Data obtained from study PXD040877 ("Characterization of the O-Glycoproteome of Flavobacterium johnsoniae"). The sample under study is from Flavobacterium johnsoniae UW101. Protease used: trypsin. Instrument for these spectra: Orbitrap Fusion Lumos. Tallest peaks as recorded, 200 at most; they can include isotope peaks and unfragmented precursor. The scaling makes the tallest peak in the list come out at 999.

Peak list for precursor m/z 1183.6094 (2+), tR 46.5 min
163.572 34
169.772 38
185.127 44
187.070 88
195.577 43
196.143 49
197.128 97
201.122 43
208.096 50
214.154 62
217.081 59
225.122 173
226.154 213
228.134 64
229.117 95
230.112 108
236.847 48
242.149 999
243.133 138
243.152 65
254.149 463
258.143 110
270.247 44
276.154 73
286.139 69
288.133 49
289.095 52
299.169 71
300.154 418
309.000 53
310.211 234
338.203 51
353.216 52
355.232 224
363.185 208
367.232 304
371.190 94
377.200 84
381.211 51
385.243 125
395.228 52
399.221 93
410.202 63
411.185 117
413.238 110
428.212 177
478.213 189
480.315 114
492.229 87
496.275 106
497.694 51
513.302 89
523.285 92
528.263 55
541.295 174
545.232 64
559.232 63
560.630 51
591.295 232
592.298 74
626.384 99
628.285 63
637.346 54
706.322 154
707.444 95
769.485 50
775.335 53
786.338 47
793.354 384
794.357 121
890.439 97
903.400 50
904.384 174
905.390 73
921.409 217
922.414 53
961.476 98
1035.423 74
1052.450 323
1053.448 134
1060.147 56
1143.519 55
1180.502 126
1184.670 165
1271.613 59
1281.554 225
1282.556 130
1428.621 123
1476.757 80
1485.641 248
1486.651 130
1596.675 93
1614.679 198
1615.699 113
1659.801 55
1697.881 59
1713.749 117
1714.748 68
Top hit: (+26.02)-NLLLNIASHNFAAAGLDLDTEK (40%) or something unlisted (60%)
Peak identities: a2 at 226.154, b2 at 254.149, y2-H2O at 258.143, y2 at 276.154, b3 at 367.232, y3 at 377.200, b4 at 480.315, y4 at 492.229, b6 at 707.444, y8 at 890.439, y9 at 961.476, y16 at 1659.801